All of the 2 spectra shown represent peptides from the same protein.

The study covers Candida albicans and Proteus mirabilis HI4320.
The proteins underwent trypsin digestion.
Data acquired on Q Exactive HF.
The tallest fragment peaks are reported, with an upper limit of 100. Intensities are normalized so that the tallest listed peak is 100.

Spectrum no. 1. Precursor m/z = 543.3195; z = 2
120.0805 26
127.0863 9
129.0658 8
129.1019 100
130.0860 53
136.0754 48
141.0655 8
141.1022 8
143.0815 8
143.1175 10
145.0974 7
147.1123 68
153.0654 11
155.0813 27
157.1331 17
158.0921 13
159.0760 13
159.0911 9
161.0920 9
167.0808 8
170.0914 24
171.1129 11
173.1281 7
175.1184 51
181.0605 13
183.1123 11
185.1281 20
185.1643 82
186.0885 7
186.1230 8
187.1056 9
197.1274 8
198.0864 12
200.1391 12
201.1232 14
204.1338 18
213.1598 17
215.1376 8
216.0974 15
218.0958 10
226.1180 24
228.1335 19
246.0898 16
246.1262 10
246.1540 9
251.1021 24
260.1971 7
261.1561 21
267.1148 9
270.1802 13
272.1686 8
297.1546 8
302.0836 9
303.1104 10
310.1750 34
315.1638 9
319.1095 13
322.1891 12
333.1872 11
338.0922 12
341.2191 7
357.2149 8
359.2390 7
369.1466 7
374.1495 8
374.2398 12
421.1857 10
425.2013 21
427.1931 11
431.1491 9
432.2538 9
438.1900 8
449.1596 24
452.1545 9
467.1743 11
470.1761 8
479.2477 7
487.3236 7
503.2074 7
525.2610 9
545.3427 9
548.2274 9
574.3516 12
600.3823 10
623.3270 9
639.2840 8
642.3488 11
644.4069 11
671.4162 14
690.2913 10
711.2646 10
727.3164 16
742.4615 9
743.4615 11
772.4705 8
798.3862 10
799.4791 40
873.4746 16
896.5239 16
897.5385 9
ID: VINGQSLNLK
Confidence: 0.99
Ions assigned: y1-18 (129.1019), y1-17 (130.0860), y1 (147.1123), a2 (185.1643), b2 (213.1598), y2 (260.1971), internal SLN-18 (297.1546), b3-17 (310.1750), internal SLN (315.1638), internal LNL (341.2191), y3-17 (357.2149), y3 (374.2398), y4 (487.3236), y5 (574.3516), y8 (873.4746)

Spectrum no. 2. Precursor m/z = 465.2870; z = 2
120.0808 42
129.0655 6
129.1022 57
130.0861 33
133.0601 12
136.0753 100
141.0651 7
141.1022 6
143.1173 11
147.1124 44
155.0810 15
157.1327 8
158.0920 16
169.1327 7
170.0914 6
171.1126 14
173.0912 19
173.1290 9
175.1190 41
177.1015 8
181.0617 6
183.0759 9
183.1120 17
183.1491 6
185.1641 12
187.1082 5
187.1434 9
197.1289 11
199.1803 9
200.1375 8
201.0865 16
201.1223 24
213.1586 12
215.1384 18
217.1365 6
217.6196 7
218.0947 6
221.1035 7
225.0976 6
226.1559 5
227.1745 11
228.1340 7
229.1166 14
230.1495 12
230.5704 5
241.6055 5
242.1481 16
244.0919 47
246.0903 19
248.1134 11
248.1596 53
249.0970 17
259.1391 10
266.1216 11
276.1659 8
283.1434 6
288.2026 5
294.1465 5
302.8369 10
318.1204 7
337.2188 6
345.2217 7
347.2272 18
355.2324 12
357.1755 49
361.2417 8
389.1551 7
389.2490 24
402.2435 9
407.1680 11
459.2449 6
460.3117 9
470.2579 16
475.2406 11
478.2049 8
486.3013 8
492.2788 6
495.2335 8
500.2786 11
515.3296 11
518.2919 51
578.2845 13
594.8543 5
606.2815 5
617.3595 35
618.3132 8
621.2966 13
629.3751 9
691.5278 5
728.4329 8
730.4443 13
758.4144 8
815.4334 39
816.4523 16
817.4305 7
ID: IDQLLVTK
Confidence: 0.99
Ions assigned: y1-18 (129.1022), y1-17 (130.0861), y1 (147.1124), a2 (201.1223), b2 (229.1166), y2-18 (230.1495), y2 (248.1596), y3 (347.2272), b3 (357.1755), y4 (460.3117), b4 (470.2579)
Apparently also in the isolation window: EALVEITR/2 at m/z 465.77, with y1 (175.1190), b2 (201.0865), y2 (276.1659), y3 (389.2490), y4 (518.2919), y5 (617.3595), y6 (730.4443)

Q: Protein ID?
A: Polyamine export protein (PMI3388, B4F289, Proteus mirabilis).

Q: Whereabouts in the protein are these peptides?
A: VINGQSLNLK (269-278), IDQLLVTK (417-424).

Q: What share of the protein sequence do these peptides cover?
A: Coverage = 18/457 residues = 4%.